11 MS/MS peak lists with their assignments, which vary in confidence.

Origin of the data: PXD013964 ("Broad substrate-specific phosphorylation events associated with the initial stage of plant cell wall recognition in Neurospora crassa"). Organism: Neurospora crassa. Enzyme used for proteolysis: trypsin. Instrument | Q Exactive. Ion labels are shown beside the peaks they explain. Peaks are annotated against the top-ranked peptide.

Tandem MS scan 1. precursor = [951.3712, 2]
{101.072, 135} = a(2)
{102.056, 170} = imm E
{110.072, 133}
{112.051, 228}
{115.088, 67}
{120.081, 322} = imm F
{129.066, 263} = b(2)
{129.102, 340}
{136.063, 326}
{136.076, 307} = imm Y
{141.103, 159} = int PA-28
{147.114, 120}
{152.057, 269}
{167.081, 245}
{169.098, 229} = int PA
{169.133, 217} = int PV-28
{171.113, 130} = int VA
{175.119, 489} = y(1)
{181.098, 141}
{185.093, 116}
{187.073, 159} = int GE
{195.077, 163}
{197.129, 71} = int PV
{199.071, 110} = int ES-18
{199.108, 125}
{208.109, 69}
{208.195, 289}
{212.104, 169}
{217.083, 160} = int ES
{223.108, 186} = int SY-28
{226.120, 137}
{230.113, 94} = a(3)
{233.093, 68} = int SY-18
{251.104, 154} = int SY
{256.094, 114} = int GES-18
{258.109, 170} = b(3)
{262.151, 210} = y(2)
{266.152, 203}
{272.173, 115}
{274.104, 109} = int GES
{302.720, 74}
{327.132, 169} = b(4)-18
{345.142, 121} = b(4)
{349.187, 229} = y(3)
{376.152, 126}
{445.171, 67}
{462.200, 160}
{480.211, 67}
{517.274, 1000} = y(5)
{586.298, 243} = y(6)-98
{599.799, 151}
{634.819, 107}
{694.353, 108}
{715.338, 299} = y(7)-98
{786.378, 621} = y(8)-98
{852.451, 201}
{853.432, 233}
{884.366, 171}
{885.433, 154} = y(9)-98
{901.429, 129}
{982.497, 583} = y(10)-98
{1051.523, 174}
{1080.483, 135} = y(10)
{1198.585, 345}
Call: AGESYFS(ph)PVAES(ph)PASSR (confidence 0.95)
Bonds covered: 8 of 16
Protein match: Rho guanyl nucleotide exchange factor (cdc24, Q7S4Y3)

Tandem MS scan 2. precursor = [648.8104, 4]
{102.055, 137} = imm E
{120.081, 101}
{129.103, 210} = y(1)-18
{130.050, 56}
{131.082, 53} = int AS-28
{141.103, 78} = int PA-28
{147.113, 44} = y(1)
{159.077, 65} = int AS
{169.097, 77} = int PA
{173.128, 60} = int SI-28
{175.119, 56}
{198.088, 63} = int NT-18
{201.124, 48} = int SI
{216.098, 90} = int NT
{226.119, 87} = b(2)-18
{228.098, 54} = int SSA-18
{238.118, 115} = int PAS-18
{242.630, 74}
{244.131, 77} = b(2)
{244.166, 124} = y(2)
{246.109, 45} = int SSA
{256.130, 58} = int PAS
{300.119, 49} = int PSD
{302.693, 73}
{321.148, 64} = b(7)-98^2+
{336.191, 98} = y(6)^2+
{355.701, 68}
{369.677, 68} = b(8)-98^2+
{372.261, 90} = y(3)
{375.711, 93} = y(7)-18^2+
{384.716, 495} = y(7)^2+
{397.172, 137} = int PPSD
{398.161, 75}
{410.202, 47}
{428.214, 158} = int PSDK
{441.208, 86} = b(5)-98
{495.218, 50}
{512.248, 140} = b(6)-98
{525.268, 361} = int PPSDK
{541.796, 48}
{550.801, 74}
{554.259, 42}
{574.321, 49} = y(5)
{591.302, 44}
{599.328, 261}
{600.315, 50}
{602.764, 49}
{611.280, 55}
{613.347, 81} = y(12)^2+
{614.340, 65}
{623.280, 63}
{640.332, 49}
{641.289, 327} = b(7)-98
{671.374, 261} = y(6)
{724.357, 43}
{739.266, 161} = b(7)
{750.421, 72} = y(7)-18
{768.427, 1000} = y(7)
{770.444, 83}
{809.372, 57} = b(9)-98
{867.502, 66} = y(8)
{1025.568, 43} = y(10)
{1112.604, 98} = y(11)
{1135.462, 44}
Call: DKAGS(ph)AEPASANTSISSAVPPSDKPK (confidence 0.99)
Bonds covered: 12 of 25
Protein match: SURF6-domain-containing protein (NCU06090, Q7S482)

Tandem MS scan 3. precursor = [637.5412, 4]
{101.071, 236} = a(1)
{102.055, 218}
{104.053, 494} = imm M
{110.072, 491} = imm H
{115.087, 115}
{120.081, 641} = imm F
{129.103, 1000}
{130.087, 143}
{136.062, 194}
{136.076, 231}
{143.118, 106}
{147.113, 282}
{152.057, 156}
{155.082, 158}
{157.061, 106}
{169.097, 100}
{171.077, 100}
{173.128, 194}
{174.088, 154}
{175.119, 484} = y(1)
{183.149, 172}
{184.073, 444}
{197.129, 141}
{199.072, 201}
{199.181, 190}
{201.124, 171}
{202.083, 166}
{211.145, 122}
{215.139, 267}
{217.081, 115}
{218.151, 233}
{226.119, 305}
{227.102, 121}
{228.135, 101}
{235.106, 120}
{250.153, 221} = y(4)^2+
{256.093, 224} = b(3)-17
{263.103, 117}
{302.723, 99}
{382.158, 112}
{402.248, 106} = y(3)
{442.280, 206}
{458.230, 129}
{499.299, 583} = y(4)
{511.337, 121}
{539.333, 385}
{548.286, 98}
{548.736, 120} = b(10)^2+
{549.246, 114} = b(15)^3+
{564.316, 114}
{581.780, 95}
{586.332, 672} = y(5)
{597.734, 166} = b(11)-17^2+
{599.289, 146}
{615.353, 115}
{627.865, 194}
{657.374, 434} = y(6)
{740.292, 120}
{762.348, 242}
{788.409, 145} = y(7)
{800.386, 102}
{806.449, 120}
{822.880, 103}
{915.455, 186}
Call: QGSPHS(ph)ATLHDFSSLNMASPQVR (confidence 0.45); else QGSPHSAT(ph)LHDFSSLNMASPQVR (confidence 0.20); else QGS(ph)PHSATLHDFSSLNMASPQVR (confidence 0.10); else QGSPHSATLHDFSS(ph)LNMASPQVR (confidence 0.05); else other (confidence 0.20)
Too few site-determining ions to place the modification firmly.
Protein match: C2H2 transcription factor (rpn-4, Q1K4S1)

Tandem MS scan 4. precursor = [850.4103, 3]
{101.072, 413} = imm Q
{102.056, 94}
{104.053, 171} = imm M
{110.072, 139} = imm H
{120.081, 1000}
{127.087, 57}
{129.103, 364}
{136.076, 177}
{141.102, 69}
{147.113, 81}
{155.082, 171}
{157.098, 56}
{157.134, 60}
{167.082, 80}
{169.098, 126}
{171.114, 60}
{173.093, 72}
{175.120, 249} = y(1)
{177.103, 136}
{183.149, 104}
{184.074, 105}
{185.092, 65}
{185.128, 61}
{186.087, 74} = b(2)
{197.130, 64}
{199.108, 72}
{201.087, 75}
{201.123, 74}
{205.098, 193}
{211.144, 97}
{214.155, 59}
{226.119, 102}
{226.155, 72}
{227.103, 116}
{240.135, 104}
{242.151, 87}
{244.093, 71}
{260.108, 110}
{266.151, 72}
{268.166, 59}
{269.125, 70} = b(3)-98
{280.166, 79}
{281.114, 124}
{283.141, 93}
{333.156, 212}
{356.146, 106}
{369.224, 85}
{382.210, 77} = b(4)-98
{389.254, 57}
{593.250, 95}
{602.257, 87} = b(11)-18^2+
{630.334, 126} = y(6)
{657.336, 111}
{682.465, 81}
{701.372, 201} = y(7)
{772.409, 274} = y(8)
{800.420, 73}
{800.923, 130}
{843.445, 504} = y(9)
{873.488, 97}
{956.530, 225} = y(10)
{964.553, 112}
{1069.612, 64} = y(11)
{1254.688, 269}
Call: ANT(ph)ISHVDTTTMQLIAAANAQAAR (confidence 0.30); else ANTISHVDTTT(ph)MQLIAAANAQAAR (confidence 0.20); else ANTIS(ph)HVDTTTMQLIAAANAQAAR (confidence 0.20); else ANTISHVDT(ph)TTMQLIAAANAQAAR (confidence 0.10); else other (confidence 0.20)
Too few site-determining ions to place the modification firmly.

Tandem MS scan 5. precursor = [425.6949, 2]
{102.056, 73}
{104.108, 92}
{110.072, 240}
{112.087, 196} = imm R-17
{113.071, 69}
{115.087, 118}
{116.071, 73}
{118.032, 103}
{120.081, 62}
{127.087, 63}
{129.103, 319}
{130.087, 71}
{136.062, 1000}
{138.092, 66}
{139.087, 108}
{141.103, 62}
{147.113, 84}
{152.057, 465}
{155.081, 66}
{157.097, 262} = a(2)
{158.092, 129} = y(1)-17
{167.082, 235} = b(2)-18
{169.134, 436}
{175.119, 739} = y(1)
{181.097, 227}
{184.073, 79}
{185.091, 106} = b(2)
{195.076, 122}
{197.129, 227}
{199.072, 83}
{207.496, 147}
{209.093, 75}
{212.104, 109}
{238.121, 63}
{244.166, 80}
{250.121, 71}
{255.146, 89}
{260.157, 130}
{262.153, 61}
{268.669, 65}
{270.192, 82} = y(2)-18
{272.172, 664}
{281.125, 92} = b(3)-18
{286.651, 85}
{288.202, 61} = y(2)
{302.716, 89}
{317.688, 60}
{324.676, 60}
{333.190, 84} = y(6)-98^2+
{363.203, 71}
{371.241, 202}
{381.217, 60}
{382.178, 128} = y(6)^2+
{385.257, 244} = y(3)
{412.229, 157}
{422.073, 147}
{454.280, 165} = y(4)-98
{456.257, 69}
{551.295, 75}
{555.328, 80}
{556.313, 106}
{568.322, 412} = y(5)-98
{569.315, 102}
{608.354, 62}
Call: SPNS(ph)PLR (confidence 0.99)
Bonds covered: 5 of 6
Protein match: Uncharacterized protein (NCU07192, Q1K5V2)

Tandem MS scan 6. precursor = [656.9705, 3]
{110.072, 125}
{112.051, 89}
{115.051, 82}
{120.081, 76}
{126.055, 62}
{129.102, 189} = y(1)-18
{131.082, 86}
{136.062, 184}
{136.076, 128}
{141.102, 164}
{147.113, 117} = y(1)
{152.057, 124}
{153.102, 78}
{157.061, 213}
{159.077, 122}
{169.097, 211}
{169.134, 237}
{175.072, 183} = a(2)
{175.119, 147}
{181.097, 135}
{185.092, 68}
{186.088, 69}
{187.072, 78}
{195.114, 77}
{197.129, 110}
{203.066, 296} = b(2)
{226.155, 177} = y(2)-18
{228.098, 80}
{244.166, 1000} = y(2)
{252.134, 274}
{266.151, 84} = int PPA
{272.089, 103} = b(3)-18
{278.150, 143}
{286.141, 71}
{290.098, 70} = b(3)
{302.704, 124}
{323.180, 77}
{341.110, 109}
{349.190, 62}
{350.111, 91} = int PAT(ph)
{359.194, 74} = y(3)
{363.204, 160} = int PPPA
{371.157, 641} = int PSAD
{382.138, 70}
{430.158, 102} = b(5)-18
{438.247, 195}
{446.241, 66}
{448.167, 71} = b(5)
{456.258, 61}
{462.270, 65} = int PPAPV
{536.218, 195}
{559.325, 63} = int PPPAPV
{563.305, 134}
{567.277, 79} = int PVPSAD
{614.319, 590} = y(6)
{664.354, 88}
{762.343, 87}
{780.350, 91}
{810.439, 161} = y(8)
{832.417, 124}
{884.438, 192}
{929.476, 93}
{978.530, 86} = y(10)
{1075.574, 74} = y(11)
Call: SDSSAPAT(ph)PPPAPVPSADPK (confidence 0.98)
Bonds covered: 10 of 19
Protein match: Cyclin-dependent protein kinase complex component (NCU08772, Q1K4U8)

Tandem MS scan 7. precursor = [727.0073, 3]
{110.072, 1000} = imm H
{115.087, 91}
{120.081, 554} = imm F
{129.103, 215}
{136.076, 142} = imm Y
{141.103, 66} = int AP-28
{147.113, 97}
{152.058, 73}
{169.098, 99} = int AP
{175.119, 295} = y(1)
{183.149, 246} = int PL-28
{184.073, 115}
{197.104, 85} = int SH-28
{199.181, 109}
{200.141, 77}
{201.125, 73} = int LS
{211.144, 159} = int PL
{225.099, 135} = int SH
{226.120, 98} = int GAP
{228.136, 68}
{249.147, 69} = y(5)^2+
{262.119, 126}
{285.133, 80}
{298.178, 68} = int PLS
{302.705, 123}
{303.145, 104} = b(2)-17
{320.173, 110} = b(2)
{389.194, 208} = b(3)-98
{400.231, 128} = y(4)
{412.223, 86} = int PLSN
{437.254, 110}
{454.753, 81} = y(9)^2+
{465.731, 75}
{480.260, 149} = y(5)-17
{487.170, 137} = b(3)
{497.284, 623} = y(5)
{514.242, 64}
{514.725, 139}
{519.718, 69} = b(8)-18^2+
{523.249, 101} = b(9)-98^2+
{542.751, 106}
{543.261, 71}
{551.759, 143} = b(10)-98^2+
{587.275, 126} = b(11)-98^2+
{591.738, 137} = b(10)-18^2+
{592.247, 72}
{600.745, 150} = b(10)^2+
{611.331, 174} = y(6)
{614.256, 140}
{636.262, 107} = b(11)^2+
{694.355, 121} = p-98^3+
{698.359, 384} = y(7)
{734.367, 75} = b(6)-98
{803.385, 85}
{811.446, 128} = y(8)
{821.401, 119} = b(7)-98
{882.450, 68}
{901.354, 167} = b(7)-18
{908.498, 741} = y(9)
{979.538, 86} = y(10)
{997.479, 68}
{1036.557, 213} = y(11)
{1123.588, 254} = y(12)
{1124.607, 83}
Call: YRS(ph)PTFSHSGAPLSNPPAGR (confidence 0.95)
Bonds covered: 12 of 19
Protein match: Uncharacterized protein (NCU01818, Q7RWC3)

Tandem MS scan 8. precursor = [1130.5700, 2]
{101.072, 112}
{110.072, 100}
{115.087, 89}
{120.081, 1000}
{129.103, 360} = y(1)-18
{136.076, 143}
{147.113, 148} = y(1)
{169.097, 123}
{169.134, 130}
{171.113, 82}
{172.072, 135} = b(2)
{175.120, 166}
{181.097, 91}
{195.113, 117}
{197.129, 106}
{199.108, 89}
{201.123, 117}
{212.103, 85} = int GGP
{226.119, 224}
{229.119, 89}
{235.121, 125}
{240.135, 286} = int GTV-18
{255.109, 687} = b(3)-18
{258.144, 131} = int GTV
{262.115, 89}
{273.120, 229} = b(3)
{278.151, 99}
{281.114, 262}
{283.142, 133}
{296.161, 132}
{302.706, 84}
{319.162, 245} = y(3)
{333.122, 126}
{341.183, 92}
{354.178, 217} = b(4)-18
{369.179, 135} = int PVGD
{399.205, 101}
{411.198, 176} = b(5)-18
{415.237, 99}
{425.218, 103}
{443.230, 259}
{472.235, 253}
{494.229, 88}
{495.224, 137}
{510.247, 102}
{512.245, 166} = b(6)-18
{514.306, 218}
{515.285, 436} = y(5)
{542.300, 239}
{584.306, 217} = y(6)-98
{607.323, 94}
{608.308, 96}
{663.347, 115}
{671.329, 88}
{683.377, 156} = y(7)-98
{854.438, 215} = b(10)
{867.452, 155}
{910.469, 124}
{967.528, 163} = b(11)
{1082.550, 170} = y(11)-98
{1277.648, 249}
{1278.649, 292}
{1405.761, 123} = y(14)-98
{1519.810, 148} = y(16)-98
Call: NGTVGTLGGPLLDLGNVS(ph)PVGDK (confidence 0.99)
Bonds covered: 7 of 22
Protein match: PhoD-like phosphatase domain-containing protein (NCU03220, V5IQP6)

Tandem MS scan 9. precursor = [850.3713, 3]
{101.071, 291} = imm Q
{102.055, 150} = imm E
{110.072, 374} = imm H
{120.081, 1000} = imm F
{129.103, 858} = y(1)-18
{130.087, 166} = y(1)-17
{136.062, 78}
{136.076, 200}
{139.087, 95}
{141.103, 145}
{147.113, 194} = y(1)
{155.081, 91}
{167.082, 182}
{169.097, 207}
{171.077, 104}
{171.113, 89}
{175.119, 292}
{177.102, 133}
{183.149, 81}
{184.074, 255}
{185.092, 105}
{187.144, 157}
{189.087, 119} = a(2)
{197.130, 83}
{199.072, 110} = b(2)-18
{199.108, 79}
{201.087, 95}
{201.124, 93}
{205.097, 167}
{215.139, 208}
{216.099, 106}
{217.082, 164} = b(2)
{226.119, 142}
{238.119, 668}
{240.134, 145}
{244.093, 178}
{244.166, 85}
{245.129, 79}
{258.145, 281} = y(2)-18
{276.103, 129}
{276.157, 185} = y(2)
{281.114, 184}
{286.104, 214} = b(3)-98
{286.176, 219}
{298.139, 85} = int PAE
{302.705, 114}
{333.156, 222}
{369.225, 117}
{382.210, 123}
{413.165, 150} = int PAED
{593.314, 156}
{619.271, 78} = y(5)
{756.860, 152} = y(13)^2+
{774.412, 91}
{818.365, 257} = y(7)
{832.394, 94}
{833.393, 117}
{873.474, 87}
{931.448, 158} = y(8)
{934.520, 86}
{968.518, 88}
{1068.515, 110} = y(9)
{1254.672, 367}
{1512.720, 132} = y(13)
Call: SES(ph)PAEDLKPFAEHLAQNNDEK (confidence 0.85); else other (confidence 0.15)
Bonds covered: 8 of 21
Protein match: Uncharacterized protein (NCU01729, V5IN99)

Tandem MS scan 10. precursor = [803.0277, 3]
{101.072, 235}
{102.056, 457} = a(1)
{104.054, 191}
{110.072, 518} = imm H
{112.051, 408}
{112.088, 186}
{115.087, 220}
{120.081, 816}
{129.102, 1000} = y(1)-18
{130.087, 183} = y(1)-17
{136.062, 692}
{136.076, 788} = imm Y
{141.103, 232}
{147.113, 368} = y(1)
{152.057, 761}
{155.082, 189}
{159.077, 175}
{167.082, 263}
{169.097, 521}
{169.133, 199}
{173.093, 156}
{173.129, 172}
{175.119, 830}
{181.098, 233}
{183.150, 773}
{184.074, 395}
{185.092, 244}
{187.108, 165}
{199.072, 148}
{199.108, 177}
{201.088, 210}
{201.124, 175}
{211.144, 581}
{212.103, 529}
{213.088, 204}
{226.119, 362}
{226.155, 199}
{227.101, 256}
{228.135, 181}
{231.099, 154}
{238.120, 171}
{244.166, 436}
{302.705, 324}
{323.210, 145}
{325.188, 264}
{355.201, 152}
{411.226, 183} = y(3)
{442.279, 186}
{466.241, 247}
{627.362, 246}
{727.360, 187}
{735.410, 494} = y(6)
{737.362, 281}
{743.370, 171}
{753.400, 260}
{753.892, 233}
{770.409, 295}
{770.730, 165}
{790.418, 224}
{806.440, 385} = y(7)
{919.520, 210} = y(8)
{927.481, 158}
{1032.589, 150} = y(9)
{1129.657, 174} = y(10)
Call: EHT(ph)PDDSDTAEPLIAPNIYTK (confidence 0.70); else EHTPDDS(ph)DTAEPLIAPNIYTK (confidence 0.10); else EHTPDDSDT(ph)AEPLIAPNIYTK (confidence 0.05)
Too few site-determining ions to place the modification firmly.
Protein match: E3 ubiquitin-protein ligase (ubr1, Q7SGT6)

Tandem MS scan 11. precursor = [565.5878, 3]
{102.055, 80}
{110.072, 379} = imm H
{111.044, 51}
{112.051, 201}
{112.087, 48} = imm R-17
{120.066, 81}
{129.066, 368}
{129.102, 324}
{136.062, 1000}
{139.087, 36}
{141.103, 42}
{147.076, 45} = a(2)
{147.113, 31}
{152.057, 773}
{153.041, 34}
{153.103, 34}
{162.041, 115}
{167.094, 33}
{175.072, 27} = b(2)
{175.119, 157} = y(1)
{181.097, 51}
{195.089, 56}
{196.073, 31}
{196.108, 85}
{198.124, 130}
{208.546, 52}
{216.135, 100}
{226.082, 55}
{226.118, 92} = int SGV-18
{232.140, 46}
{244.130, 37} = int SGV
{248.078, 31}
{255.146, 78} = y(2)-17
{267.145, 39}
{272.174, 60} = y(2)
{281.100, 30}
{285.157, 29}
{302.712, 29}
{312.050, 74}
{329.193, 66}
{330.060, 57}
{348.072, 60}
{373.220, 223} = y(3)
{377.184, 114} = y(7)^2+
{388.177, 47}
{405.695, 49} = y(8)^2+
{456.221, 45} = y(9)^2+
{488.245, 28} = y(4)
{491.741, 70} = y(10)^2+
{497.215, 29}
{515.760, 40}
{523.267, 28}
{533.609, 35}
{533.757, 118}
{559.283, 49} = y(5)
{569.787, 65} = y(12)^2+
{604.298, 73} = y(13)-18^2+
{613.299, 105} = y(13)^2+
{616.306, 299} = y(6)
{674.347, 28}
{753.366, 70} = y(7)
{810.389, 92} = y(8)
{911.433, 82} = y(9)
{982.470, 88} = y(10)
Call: SSS(ph)KSGVATGHGADTPR (confidence 0.55); else SSSKS(ph)GVATGHGADTPR (confidence 0.25); else S(ph)SSKSGVATGHGADTPR (confidence 0.10); else SS(ph)SKSGVATGHGADTPR (confidence 0.05)
Too few site-determining ions to place the modification firmly.
Protein match: Peroxin-26 Pex26-Penicillium chrysogenum (pex26, Q7RZL8)